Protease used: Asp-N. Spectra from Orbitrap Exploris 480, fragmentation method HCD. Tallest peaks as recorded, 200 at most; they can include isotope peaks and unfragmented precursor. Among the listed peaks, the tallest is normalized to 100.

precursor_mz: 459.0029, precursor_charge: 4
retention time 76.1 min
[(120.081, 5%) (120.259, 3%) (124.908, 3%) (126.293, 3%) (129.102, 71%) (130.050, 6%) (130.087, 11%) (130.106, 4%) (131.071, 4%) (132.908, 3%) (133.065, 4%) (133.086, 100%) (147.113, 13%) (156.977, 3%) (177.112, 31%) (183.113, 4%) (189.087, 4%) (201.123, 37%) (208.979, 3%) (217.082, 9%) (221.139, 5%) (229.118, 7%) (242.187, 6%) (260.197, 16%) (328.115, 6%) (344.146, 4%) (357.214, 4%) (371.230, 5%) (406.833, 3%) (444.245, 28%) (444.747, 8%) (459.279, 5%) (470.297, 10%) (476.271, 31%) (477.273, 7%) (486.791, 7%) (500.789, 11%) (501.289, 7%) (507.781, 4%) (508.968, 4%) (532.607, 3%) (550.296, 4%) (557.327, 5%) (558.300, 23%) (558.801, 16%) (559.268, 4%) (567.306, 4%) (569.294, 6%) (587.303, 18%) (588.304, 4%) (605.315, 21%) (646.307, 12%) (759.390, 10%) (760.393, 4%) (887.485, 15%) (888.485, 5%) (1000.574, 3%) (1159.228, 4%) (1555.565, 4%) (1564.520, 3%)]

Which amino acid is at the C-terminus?
K, lysine.

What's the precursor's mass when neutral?
Subtract 1.00728 from the m/z and multiply the result by 4: 1831.982 Da.

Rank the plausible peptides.
DIKISSKDLDIESEIK (prob. 99%)

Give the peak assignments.
y(1)+ = 147.113, y(2)+ = 260.197, y(4)+ = 476.271, y(5)+ = 605.315, b(2)+ = 229.118, b(3)+ = 357.214, b(4)+ = 470.297, b(5)+ = 557.327, b(8)+ = 887.485, b(8)++ = 444.245, b(9)+ = 1000.574, b(9)++ = 500.789, b(10)++ = 558.300, y(1)-H2O+ = 129.102, y(1)-NH3+ = 130.087, y(2)-H2O+ = 242.187, y(3)-H2O+ = 371.230, y(5)-H2O+ = 587.303, a(2)+ = 201.123, internal ES-CO = 189.087, internal ES = 217.082, internal DLD = 344.146, y(1)-H2O+ 13C = 130.106, b(8)++ 13C = 444.747, y(4)+ 13C = 477.273, b(9)++ 13C = 501.289, b(10)++ 13C = 558.801, y(5)-H2O+ 13C = 588.304, b(8)+ 13C = 888.485

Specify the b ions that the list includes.
b2, b3, b4, b5, b8, b9 and b10.